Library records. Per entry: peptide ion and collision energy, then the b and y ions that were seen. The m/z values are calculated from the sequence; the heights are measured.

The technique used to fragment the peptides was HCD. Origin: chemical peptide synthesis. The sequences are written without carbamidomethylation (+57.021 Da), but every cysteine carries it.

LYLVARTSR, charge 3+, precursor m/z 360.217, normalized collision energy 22
- 401.748|999 [y7 2+]
- 483.280|539 [y8 2+]
- 345.206|100 [y6 2+]
- 277.155|60 [b2]
- 295.672|20 [y5 2+]

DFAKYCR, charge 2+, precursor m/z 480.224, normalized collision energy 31
- 498.213|999 [y3]
- 697.345|869 [y5]
- 626.308|679 [y4]
- 263.103|529 [b2]
- 349.176|480 [y5 2+]
- 422.710|460 [y6 2+]
- 313.658|260 [y4 2+]
- 335.150|160 [y2]
- 175.119|120 [y1]
- 334.140|50 [b3]
- 625.298|20 [b5]

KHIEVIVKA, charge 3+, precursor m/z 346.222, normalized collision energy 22
- 317.218|999 [y3]
- 430.302|909 [y4]
- 218.150|579 [y2]
- 529.371|390 [y5]
- 508.288|350 [b4]
- 254.648|340 [b4 2+]
- 607.356|320 [b5]
- 215.655|310 [y4 2+]
- 266.161|170 [b2]
- 304.182|170 [b5 2+]
- 720.440|130 [b6]
- 265.189|120 [y5 2+]
- 379.245|120 [b3]
- 819.509|70 [b7]
- 360.724|60 [b6 2+]
- 658.413|60 [y6]
- 386.252|50 [y7 2+]
- 454.782|30 [y8 2+]
- 159.113|10 [y3 2+]

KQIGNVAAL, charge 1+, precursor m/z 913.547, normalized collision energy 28
- 640.378|999 [b6]
- 782.452|949 [b8]
- 711.415|859 [b7]
- 370.245|310 [b3]
- 657.393|200 [y7]
- 427.266|190 [b4]
- 541.309|190 [b5]
- 785.452|120 [y8]